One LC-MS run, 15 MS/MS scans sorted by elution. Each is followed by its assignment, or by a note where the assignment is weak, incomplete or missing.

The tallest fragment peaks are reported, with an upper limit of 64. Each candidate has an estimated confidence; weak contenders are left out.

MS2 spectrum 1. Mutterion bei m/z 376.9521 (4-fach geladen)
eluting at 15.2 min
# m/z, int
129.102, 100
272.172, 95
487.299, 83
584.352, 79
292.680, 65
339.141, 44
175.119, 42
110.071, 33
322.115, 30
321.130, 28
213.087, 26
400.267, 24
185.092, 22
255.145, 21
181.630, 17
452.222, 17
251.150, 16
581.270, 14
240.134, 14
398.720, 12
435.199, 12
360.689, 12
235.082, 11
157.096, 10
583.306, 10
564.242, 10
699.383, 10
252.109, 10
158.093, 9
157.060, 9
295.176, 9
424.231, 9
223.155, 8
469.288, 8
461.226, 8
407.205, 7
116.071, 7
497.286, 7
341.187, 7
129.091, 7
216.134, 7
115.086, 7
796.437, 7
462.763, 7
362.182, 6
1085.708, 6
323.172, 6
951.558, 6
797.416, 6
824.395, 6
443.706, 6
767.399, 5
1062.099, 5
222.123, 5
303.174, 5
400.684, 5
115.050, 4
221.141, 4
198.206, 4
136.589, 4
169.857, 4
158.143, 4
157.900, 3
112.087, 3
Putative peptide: SNHLEKPDPSKPR [99%]
Mods: none
Monoisotopic mass: 1503.7794 Da
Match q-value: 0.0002
Peak identities:
110.07 → imm(H)
112.09 → imm(R-NH3)
136.59 → y2 2+
157.10 → internal PS-CO
158.09 → y1-NH3
175.12 → y1
185.09 → internal PS
213.09 → internal PD
216.13 → internal SK
223.16 → internal HL-CO
251.15 → internal HL
252.11 → internal NH
255.15 → y2-NH3
272.17 → y2
292.68 → y5 2+
321.13 → b3-H2O
322.12 → b3-NH3
339.14 → b3
341.19 → y6-H2O 2+
398.72 → y7 2+
400.27 → y3
424.23 → a4
435.20 → b4-NH3
452.22 → b4
461.23 → b8 2+
462.76 → y8 2+
469.29 → y4-H2O
487.30 → y4
564.24 → b5-NH3
581.27 → b5
584.35 → y5
699.38 → y6
796.44 → y7

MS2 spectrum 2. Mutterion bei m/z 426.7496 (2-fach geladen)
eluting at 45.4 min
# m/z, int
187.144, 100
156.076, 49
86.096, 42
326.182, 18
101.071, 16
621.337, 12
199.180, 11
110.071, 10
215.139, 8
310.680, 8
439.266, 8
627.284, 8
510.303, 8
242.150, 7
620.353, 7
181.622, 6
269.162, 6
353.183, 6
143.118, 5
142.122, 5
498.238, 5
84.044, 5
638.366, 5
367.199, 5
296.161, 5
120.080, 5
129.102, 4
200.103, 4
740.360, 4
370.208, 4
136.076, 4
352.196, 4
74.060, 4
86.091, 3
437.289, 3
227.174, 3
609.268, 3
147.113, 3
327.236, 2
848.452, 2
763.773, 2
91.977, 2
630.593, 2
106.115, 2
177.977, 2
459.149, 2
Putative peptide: TIQAIGLH [99%]
Mods: none
Monoisotopic mass: 851.4865 Da
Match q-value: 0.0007
Peak identities:
74.06 → a1
84.04 → imm(Q-NH3)
86.10 → imm(L/I)
101.07 → imm(Q)
110.07 → imm(H)
156.08 → y1
187.14 → a2
200.10 → internal QA
215.14 → b2
242.15 → internal IQ
269.16 → y2
326.18 → y3
370.21 → internal QAIG
439.27 → y4
510.30 → y5
621.34 → y6-NH3
638.37 → y6

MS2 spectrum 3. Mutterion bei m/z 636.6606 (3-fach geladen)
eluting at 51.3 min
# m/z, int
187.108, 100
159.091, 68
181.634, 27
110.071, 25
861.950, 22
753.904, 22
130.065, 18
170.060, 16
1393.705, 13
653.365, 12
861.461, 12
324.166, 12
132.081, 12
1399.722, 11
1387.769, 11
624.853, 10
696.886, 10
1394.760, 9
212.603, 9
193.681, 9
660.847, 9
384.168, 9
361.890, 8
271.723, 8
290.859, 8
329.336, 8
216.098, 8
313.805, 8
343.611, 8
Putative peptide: WSQNSGSTTIGRPVIHPA [90%]
Mods: none
Monoisotopic mass: 1906.9650 Da
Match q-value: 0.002
Peak identities:
110.07 → imm(H)
159.09 → imm(W)
187.11 → y2
216.10 → internal SQ
324.17 → y3
384.17 → b3-H2O
624.85 → y12 2+
653.37 → y13 2+
696.89 → y14 2+
753.90 → y15 2+
861.46 → y17 2+

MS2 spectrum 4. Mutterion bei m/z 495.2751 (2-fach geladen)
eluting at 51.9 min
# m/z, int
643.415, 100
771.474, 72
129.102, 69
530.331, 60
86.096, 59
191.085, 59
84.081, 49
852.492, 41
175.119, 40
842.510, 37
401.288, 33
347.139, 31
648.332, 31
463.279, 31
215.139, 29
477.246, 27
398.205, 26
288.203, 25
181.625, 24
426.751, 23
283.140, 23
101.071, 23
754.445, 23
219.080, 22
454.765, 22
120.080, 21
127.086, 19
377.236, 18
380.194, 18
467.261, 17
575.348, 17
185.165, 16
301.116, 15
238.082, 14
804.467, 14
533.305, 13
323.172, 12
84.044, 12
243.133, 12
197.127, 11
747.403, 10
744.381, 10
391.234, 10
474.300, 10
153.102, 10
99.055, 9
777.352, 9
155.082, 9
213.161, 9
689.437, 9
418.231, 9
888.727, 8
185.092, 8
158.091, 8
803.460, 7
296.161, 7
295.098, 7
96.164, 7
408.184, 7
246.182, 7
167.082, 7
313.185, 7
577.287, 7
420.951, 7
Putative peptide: M[Oxidation]AQIEILR [99%]
Mods: oxidation on M1
Monoisotopic mass: 988.5376 Da
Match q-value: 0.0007
Peak identities:
84.04 → imm(E-H2O)
86.10 → imm(L/I)
101.07 → imm(Q)
155.08 → b2-CH4SO
158.09 → y1-NH3
175.12 → y1
191.09 → a2
215.14 → internal IE-CO
219.08 → b2
243.13 → internal IE
283.14 → b3-CH4SO
288.20 → y2
313.19 → internal AQI
347.14 → b3
377.24 → y6-H2O 2+
401.29 → y3
463.28 → precursor-CH4SO 2+
530.33 → y4
643.42 → y5
754.45 → y6-NH3
771.47 → y6
842.51 → y7

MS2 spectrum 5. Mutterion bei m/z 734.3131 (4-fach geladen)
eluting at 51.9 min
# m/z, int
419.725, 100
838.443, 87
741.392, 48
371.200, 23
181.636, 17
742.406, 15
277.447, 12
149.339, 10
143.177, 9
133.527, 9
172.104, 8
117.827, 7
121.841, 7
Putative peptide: MYQGGAGGEAGGPGASGMDEDEAPPASGGAGPK isolated at M+1 [60%]
Peak identities:
371.20 → y9 2+
419.73 → y10 2+
741.39 → y9
838.44 → y10

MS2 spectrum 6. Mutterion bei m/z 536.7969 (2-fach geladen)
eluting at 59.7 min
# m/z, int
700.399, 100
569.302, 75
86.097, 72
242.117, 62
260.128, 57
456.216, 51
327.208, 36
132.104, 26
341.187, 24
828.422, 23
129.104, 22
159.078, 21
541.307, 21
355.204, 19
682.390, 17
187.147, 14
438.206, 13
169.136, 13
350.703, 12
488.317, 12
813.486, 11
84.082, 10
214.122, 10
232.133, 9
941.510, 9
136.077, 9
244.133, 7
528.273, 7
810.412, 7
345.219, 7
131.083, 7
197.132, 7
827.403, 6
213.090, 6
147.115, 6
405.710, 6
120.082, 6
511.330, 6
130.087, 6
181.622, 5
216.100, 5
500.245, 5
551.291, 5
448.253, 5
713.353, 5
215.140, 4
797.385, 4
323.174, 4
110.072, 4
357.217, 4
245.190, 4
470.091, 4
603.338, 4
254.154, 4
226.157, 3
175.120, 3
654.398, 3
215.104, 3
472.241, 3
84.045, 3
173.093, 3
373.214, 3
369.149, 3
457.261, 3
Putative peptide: TGTIPDKDIL [99%]
Mods: none
Monoisotopic mass: 1071.5812 Da
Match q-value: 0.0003
Peak identities:
84.08 → imm(K-NH3)
86.10 → imm(L/I)
131.08 → a2
132.10 → y1
159.08 → b2
187.15 → internal TI-CO
197.13 → internal TI-H2O
213.09 → internal PD
215.14 → internal TI
232.13 → a3
242.12 → b3-H2O
244.13 → internal DK
245.19 → y2
260.13 → b3
341.19 → internal PDK
345.22 → a4
350.70 → y6 2+
355.20 → b4-H2O
357.22 → internal KDI
373.21 → b4
405.71 → b8-H2O 2+
456.22 → internal PDKD
488.32 → y4
569.30 → internal PDKDI
603.34 → y5
682.39 → y6-H2O
700.40 → y6
810.41 → b8-H2O
813.49 → y7
828.42 → b8
941.51 → b9

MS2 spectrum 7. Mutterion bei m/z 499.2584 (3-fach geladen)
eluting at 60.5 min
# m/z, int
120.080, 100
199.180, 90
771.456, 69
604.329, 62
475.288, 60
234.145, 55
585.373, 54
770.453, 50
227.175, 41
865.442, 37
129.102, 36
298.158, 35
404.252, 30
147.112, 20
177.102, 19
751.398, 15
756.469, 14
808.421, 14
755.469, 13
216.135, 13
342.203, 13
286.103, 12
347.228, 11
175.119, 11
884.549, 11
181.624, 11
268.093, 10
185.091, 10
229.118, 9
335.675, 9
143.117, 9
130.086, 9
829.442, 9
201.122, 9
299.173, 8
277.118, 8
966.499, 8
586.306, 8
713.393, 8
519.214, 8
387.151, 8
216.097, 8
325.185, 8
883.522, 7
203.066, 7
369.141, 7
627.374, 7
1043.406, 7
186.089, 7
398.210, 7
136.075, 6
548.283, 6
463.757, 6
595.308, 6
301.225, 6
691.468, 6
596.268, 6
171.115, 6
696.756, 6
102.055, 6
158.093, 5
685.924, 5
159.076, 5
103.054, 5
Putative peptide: IIDSTTGGFEAGISK [99%]
Mods: none
Monoisotopic mass: 1494.7566 Da
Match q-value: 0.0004
Peak identities:
102.06 → imm(E)
120.08 → imm(F)
129.10 → y1-H2O
130.09 → y1-NH3
147.11 → y1
159.08 → internal TG
199.18 → a2
201.12 → internal IS
203.07 → internal DS
216.10 → internal TGG
216.14 → y2-H2O
227.18 → b2
229.12 → internal ID
234.15 → y2
277.12 → internal FE
342.20 → b3
347.23 → y3
404.25 → y4
475.29 → y5
604.33 → y6
751.40 → y7
808.42 → y8
865.44 → y9

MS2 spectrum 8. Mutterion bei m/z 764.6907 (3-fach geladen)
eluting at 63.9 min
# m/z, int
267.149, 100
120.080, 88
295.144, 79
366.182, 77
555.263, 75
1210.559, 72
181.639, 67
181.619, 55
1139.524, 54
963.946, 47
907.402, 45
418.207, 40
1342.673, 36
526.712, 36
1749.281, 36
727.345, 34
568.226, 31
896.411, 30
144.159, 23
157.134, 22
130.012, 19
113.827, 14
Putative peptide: FFALGSTDGSVANENQVHNER [90%]
Mods: none
Monoisotopic mass: 2291.0567 Da
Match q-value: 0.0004
Peak identities:
120.08 → imm(F)
267.15 → a2
295.14 → b2
366.18 → b3
418.21 → y3
555.26 → y4
727.35 → y13 2+
896.41 → b9
907.40 → y17 2+
963.95 → y18 2+
1139.52 → y9
1210.56 → y10

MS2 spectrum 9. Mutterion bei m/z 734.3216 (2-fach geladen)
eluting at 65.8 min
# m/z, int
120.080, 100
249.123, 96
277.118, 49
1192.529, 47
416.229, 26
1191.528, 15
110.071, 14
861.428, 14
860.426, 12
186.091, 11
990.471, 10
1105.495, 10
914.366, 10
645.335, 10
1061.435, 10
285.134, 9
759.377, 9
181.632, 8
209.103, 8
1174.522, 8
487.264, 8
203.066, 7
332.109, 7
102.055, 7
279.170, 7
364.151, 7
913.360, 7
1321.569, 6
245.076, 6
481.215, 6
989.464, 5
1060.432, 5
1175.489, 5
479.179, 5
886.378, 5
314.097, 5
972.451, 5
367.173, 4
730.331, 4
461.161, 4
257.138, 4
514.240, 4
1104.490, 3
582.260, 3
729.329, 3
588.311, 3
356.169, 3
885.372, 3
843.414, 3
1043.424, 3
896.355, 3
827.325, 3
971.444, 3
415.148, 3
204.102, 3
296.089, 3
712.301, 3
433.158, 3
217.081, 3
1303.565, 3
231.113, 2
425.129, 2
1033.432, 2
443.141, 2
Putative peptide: FESDETNGTAHFL [99%]
Mods: none
Monoisotopic mass: 1466.6314 Da
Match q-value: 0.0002
Peak identities:
102.06 → imm(E)
110.07 → imm(H)
120.08 → imm(F)
203.07 → internal SD
209.10 → internal AH
217.08 → internal ES
245.08 → internal DE
249.12 → a2
257.14 → internal HF-CO
277.12 → b2
279.17 → y2
285.13 → internal HF
314.10 → internal ESD-H2O
332.11 → internal ESD
356.17 → internal AHF
364.15 → b3
367.17 → internal GTAH
416.23 → y3
433.16 → internal SDET
461.16 → b4-H2O
479.18 → b4
487.26 → y4
588.31 → y5
645.34 → y6
759.38 → y7
860.43 → y8
972.45 → y9-NH3
989.46 → y9
1104.49 → y10
1191.53 → y11

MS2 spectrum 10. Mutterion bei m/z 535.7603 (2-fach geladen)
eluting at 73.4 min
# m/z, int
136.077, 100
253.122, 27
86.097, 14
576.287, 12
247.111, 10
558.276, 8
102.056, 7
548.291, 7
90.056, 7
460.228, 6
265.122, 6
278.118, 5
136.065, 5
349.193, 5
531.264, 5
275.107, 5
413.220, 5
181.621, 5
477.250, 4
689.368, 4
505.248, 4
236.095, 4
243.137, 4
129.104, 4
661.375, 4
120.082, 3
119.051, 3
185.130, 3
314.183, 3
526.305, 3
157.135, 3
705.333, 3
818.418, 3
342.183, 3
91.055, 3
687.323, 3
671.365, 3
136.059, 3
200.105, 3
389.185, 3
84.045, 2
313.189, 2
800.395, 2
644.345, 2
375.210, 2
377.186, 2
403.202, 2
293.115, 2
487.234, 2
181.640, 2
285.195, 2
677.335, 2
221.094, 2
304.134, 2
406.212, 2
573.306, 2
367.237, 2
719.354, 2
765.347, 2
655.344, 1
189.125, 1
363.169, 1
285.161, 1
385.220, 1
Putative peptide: YGGVGAAIEYA [99%]
Mods: none
Monoisotopic mass: 1069.5080 Da
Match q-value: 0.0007
Peak identities:
84.05 → imm(E-H2O)
86.10 → imm(L/I)
90.06 → y1
102.06 → imm(E)
136.08 → imm(Y)
157.14 → internal AI-CO
185.13 → internal AI
200.11 → internal GAA
221.09 → b2
243.14 → internal IE
253.12 → y2
265.12 → internal EY-CO
275.11 → internal EY-H2O
278.12 → b3
285.16 → internal GVGA
293.12 → internal EY
313.19 → internal GAAI
349.19 → a4
377.19 → b4
477.25 → y4-H2O
487.23 → b6-H2O
505.25 → b6
548.29 → a7
558.28 → b7-H2O
576.29 → b7
661.38 → a8
671.37 → b8-H2O
689.37 → b8
800.40 → b9-H2O
818.42 → b9

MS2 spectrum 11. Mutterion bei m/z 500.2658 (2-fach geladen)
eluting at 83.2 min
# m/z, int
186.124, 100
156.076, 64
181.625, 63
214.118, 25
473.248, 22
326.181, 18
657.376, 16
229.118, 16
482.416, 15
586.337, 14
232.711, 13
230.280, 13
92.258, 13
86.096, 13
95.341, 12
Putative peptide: NVEAIFGIH [99%]
Mods: none
Monoisotopic mass: 998.5185 Da
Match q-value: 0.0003
Peak identities:
86.10 → imm(L/I)
156.08 → y1
186.12 → a2
214.12 → b2
229.12 → internal VE
326.18 → y3
473.25 → y4
586.34 → y5
657.38 → y6

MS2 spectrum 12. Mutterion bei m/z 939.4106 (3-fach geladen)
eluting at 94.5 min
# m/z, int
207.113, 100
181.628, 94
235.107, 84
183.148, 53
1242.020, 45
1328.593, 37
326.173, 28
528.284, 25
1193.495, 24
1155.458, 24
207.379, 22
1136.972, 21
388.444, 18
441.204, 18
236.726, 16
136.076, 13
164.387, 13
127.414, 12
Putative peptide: SFVPIDDGFEEDHPSTDTSPDYFAK [90%]
Mods: none
Monoisotopic mass: 2815.2137 Da
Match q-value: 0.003
Peak identities:
136.08 → imm(Y)
207.11 → a2
235.11 → b2
528.28 → y4
1136.97 → y20 2+
1193.50 → y21 2+
1242.02 → y22 2+
1328.59 → y12

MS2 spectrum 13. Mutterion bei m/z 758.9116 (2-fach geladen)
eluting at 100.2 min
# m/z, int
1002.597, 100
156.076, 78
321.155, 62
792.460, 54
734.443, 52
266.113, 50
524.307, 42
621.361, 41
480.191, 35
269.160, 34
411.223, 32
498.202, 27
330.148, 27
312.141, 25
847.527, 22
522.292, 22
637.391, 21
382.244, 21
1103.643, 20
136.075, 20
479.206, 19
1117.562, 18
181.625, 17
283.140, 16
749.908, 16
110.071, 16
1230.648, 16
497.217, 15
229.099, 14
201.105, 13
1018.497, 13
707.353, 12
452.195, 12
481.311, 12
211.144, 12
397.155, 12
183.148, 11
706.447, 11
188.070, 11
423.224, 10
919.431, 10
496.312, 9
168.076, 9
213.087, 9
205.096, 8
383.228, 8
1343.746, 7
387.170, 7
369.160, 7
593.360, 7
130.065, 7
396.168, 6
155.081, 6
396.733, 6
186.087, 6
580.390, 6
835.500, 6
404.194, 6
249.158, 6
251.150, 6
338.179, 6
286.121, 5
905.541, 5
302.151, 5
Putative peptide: QGPMTPLPDVVIIH [99%]
Mods: none
Monoisotopic mass: 1515.8119 Da
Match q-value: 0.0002
Peak identities:
110.07 → imm(H)
155.08 → internal GP
156.08 → y1
168.08 → b2-H2O
183.15 → internal PL-CO
186.09 → b2
201.11 → internal PM-CO
211.14 → internal PL
213.09 → internal PD
229.10 → internal PM
251.15 → y2-H2O
266.11 → b3-NH3
269.16 → y2
283.14 → b3
286.12 → internal GPM
330.15 → internal PMT
382.24 → y3
387.17 → internal GPMT
396.17 → b4-H2O
396.73 → y7 2+
397.16 → b4-NH3
411.22 → internal PDVV
423.22 → internal PLPD
481.31 → y4
497.22 → b5-H2O
498.20 → b5-NH3
522.29 → internal PLPDV
524.31 → internal PDVVI
621.36 → internal PLPDVV
637.39 → internal PDVVII
707.35 → b7-H2O
749.91 → precursor-H2O 2+
792.46 → y7
905.54 → y8
919.43 → b9-H2O
1002.60 → y9
1018.50 → b10-H2O
1103.64 → y10
1117.56 → b11-H2O
1230.65 → b12-H2O
1343.75 → b13-H2O

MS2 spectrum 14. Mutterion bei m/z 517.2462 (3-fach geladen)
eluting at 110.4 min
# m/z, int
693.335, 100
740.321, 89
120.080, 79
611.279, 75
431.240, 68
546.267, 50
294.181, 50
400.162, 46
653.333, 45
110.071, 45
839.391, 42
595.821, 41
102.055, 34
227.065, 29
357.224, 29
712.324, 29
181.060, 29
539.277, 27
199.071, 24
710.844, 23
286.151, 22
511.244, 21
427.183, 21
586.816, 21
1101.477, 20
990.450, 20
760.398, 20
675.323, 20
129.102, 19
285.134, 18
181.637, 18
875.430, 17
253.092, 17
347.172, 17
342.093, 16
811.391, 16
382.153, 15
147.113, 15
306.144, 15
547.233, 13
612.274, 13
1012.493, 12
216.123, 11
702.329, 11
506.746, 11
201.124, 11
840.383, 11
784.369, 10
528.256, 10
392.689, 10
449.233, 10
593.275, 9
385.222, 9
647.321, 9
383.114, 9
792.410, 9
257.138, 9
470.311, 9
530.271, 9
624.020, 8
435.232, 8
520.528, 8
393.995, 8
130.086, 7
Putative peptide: EDDIREVFDHFK [99%]
Mods: none
Monoisotopic mass: 1548.7209 Da
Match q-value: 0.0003
Peak identities:
102.06 → a1
110.07 → imm(H)
120.08 → imm(F)
129.10 → y1-H2O
130.09 → y1-NH3
147.11 → y1
216.12 → y3 2+
227.07 → b2-H2O
253.09 → internal DH
257.14 → internal HF-CO
285.13 → internal HF
286.15 → internal RE
294.18 → y2
306.14 → b5-H2O 2+
342.09 → b3-H2O
347.17 → y5 2+
385.22 → internal DIR
400.16 → internal FDH
431.24 → y3
511.24 → precursor-H2O 3+
528.26 → y4-H2O
530.27 → y8-H2O 2+
539.28 → y8 2+
546.27 → y4
547.23 → internal FDHF
586.82 → y9-H2O 2+
595.82 → y9 2+
611.28 → b5-H2O
653.33 → y10 2+
675.32 → y5-H2O
693.34 → y5
710.84 → y11 2+
740.32 → b6-H2O
792.41 → y6
839.39 → b7-H2O
840.38 → b7-NH3
1101.48 → b9-H2O

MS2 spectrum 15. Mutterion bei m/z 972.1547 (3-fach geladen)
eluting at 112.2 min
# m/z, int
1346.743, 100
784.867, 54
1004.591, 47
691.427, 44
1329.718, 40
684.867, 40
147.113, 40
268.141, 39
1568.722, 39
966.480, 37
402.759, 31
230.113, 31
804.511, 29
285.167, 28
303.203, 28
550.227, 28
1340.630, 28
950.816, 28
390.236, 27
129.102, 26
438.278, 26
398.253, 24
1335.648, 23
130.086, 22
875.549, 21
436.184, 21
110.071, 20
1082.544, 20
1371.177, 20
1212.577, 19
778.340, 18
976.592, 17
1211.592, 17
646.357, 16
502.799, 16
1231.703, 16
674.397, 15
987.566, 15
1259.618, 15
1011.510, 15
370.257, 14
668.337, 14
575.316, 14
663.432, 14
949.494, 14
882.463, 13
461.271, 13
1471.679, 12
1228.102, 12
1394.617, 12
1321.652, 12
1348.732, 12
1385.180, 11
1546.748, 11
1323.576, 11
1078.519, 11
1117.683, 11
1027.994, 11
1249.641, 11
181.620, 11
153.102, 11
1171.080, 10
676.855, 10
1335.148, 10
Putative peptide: no confident match

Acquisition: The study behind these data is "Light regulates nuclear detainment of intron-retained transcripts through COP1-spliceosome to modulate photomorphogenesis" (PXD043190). The origin of the sample is Arabidopsis thaliana. Sample details: genotype: DCS2 overexpression (YFP tag); treatment: immunoprecipitation bait DCS2 (YFP tag). Digested with trypsin. Acquisition: HCD on Orbitrap Fusion.